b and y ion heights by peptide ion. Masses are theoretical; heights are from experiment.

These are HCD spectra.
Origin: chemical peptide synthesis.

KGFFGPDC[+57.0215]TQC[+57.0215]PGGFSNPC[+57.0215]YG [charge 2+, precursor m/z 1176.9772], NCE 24
333.192;3.00 b3
399.133;4.00 y3
480.261;7.00 b4
496.186;100.00 y4
537.282;2.00 b5
610.229;11.00 y5
697.261;5.00 y6
749.362;5.00 b7
755.316;1.00 b14++
828.850;4.00 b15++
844.329;2.00 y7
872.366;2.00 b16++
901.351;2.00 y8
909.392;3.00 b8
929.388;10.00 b17++
958.372;1.00 y9
977.914;5.00 b18++
1010.440;4.00 b9
1055.425;33.01 y10
1057.929;12.00 b19++
1138.499;13.00 b10
1139.461;15.00 b20++
1215.456;7.00 y11
1298.529;24.00 b11
1452.604;2.00 b13
1509.625;1.00 b14

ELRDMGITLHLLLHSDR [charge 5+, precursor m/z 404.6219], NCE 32
175.119;54.98 y1
257.622;37.50 y4++
290.146;10.00 y2
314.164;12.50 y5++
330.854;39.99 y8+++
368.549;12.50 y9+++
370.706;10.00 y6++
377.178;75.00 y3
402.231;27.49 y10+++
427.248;20.00 y7++
495.778;100.00 y8++
514.237;67.48 y4
552.320;12.50 y9++
602.844;30.00 y10++
627.321;62.50 y5
740.405;89.99 y6
853.489;60.01 y7
990.548;12.50 y8

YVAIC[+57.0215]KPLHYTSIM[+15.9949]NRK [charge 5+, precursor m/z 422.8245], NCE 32
147.113;20.00 y1
263.139;33.33 b2
334.176;20.00 b3
339.192;13.33 y5++
382.708;13.33 y6++
389.198;13.33 y9+++
416.723;13.33 b7++
417.257;26.66 y3
433.232;26.66 y7++
459.243;13.33 y11+++
514.763;26.66 y8++
555.285;60.01 y13+++
564.292;39.99 y4
565.286;13.33 b14+++
583.293;53.32 y9++
592.980;13.33 y14+++
616.659;20.00 y15+++
639.835;6.67 y10++
677.376;20.00 y5
688.361;100.00 y11++
752.409;33.33 y12++
764.408;39.99 y6
832.424;39.99 y13++
865.456;46.66 y7
1028.519;26.66 y8
1165.578;6.67 y9

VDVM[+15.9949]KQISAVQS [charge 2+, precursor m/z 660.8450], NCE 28
215.103;14.28 b2
234.108;100.00 y2
314.171;14.28 b3
333.177;19.04 y3
459.242;14.28 b8++
461.206;23.80 b4
491.246;14.28 y5
494.760;33.33 b9++
544.294;23.80 b10++
608.324;9.52 b11++
717.360;19.04 b6
830.444;33.33 b7
860.484;9.52 y8
917.476;14.28 b8
988.513;57.13 b9
1007.519;4.76 y9
1087.582;47.61 b10

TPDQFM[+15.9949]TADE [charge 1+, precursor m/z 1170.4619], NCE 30
263.087;12.00 y2
314.135;31.01 b3
442.193;100.00 b4
589.262;89.01 b5
729.276;16.00 y6
736.297;39.99 b6
837.345;18.01 b7
1023.409;25.00 b9
1069.414;18.99 y9

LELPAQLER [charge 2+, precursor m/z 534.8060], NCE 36
175.119;11.00 y1
243.134;62.99 b2
304.162;2.00 y2
356.218;2.00 b3
357.201;28.00 y6++
413.743;3.00 y7++
417.246;5.00 y3
545.304;11.00 y4
616.341;20.00 y5
713.394;100.00 y6
826.478;21.00 y7
955.521;4.00 y8